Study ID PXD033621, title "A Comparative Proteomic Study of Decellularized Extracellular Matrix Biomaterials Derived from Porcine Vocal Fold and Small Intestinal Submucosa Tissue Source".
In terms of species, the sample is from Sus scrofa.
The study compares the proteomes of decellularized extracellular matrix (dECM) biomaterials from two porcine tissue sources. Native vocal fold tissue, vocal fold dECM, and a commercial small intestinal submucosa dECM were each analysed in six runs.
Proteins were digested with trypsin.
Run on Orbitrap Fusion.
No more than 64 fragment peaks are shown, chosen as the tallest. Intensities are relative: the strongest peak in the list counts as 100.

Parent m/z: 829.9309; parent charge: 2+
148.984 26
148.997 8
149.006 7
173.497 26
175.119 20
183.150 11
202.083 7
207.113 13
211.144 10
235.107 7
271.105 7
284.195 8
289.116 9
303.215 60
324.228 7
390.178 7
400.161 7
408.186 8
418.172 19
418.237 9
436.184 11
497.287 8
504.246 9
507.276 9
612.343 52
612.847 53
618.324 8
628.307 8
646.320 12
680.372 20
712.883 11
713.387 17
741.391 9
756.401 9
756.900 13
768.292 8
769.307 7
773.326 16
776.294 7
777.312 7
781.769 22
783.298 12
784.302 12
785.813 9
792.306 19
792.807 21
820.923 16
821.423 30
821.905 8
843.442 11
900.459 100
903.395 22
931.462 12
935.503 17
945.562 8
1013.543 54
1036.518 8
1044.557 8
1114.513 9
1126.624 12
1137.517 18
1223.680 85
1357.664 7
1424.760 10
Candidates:
  FSGGSPILGYYVDKR (50%)
  FSGGSPIIGYYVDKR (50%)
The I/L forms fit the peaks equally well.
Observed mass: 1657.847 Da
Peak assignments (top candidate):
m/z 900.459: y7
m/z 1223.680: y10
m/z 303.215: y2
m/z 1013.543: y8
m/z 612.847: y10++ isotope
m/z 612.343: y10++
m/z 821.423: precursor-NH3++
m/z 175.119: y1
m/z 680.372: y5
m/z 418.172: b5-H2O
m/z 713.387: y13++ isotope
m/z 820.923: precursor-H2O++
m/z 756.900: y14++ isotope
m/z 207.113: a2
m/z 646.320: b7
m/z 1126.624: y9
m/z 436.184: b5
m/z 183.150: PI-CO internal
m/z 712.883: y13++
m/z 843.442: y6
m/z 1424.760: y13
m/z 211.144: PI internal
m/z 507.276: y8++
m/z 756.401: y14++
m/z 741.391: b8-H2O
m/z 289.116: SGGS internal
m/z 418.237: y3
m/z 618.324: a7
m/z 628.307: b7-H2O
m/z 284.195: ILG internal
m/z 408.186: a5
m/z 235.107: b2
m/z 202.083: SGG internal
m/z 324.228: PIL internal